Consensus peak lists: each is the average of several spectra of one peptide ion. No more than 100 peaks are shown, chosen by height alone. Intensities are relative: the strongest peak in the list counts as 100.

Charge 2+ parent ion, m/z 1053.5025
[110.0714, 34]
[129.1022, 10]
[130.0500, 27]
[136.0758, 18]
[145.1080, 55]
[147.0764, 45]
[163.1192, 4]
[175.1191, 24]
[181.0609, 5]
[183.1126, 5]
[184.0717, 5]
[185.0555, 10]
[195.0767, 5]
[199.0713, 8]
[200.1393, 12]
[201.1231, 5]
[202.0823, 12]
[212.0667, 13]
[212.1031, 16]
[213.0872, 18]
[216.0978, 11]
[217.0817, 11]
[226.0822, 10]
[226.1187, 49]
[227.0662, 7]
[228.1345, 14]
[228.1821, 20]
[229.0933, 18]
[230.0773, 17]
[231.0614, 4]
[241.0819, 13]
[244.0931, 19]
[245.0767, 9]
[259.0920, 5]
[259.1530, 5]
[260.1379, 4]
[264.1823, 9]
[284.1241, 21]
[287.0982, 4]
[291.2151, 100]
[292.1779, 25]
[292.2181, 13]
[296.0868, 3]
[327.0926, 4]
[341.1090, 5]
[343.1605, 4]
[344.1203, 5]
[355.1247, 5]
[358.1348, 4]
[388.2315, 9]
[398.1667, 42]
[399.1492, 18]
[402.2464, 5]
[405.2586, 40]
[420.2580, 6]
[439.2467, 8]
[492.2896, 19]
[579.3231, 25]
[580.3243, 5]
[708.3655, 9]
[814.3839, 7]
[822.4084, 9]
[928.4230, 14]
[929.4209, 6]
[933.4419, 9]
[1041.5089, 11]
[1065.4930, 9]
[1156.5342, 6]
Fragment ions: 291.2151 y1 +K(itraq4), 405.2586 y2 +N, 492.2896 y3 +S, 579.3231 y4 +S, 708.3655 y5 +E, 822.4084 y6 +N, 1065.4930 y8 +DQ, 292.1779 b1 +(itraq4)-F, 439.2467 b2 +F, 814.3839 b6, 928.4230 b7 +N, 1041.5089 b8 +I, 1156.5342 b9 +D, 388.2315 y2-NH3, 933.4419 y7-NH3, 264.1823 a1, 343.1605 internal NID, 358.1348 internal DQN, 145.1080 intact tag, 292.2181 y1 isotope, 580.3243 y4 isotope, 929.4209 b7 isotope
Ranked matches:
  (itraq4)-FFSSNSNIDQNESSNK(itraq4) [secure]
Modified residues: an iTRAQ 4-plex tag on the N-terminus and an iTRAQ 4-plex tag on K16; Molecular formula: C83[13C]6H136N24[15N]2O33; Monoisotopic mass: 2104.9905 Da; Intensity explained: 40%; Order taken from the database: S3-S6

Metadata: Sample source (organism): Plasmodium falciparum. For these spectra the fragmentation method was HCD.